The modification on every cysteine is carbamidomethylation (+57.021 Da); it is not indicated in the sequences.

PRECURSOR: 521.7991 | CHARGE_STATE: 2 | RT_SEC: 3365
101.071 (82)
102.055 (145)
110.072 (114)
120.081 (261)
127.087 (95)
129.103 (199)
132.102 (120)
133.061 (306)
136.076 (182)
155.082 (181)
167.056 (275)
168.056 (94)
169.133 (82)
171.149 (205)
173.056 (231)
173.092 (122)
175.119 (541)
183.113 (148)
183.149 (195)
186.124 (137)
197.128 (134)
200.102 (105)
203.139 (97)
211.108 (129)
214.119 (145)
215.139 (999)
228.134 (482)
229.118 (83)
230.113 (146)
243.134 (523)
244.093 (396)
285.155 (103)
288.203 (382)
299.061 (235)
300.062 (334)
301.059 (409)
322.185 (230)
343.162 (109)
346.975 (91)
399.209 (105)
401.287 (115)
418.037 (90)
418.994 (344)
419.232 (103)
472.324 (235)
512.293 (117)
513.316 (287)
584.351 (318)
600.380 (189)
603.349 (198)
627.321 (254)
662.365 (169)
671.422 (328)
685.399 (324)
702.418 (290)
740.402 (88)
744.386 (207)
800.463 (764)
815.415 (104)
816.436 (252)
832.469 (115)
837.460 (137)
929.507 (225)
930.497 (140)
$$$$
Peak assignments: 101.071 imm. Q | 102.055 imm. E | 175.119 y1 | 215.139 a2 | 243.134 b2 | 288.203 y2 | 401.287 y3 | 472.324 y4 | 600.380 y5 | 671.422 y6 | 800.463 y7 | 929.507 y8
Proposed peptide: LEEAQALLR (confident)
Modified residues: none
Elemental formula: C45H79N13O15
Calculated monoisotopic mass: 1041.5819 Da
Mass error: +1.7 ppm
Share of listed intensity explained: 32%
Cleavages seen: 8 of 8
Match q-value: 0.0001
Source protein: Uncharacterized protein (CHLRE_04g215250v5, A0A2K3DTS5)
Protein positions: 1924-1932
Order not fixed by the main ion series: none
Probable co-eluting peptide: DGAVVVTDLR (2+, m/z 522.79): 173.056 b2 | 244.093 b3 | 343.162 b4 | 603.349 y5 | 702.418 y6

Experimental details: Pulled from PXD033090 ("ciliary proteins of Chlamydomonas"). Organism of origin: Chlamydomonas reinhardtii. Experimental condition: strain: 21gr (CC-1690, mt+); genotype: wild type; material: cilia. The digest was prepared with trypsin. The instrument was Q Exactive HF, and the fragmentation method was HCD.